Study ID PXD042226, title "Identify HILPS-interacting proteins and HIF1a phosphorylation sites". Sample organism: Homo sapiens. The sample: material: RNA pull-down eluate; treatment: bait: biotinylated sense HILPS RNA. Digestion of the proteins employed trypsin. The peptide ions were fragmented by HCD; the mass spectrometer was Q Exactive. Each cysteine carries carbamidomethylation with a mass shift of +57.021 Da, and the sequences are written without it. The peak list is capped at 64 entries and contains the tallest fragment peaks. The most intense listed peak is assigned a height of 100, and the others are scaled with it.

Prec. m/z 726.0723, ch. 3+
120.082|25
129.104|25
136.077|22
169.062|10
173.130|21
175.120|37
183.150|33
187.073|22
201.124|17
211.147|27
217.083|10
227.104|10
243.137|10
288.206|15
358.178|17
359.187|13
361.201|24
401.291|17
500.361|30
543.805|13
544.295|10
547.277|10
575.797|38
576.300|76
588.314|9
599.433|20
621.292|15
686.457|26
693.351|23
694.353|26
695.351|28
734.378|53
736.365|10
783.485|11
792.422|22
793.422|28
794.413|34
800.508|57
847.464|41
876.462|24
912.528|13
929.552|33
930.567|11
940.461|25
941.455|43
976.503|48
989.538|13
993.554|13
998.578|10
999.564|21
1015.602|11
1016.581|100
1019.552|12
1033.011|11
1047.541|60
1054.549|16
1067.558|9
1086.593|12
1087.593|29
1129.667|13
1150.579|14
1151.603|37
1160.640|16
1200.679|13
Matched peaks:
| m/z | ion |
|---|---|
| 175.120 | y1 |
| 288.206 | y2 |
| 401.291 | y3 |
| 500.361 | y4 |
| 599.433 | y5 |
| 686.457 | y6 |
| 800.508 | y7 |
| 929.552 | y8 |
| 1016.581 | y9 |
| 1129.667 | y10 |
| 621.292 | b5 |
| 734.378 | b6 |
| 847.464 | b7 |
| 976.503 | b8 |
| 1047.541 | b9 |
| 1160.640 | b10 |
| 783.485 | y7-NH3 |
| 912.528 | y8-NH3 |
| 998.578 | y9-H2O |
| 999.564 | y9-NH3 |
| 1019.552 | a9 |
| 173.130 | internal IS-CO |
| 201.124 | internal IS |
| 217.083 | internal ES |
| 243.137 | internal EI |
| 120.082 | F immonium |
Rank 1: KFESEILEAISQ(deam)NSVVIIR
Conf.: very high, 98%
Elemental formula: C97H162N24O32; Precursor mass error: +7.5 ppm; Cleavages seen: 14 of 18; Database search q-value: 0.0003; Measured neutral mass: 2175.195 Da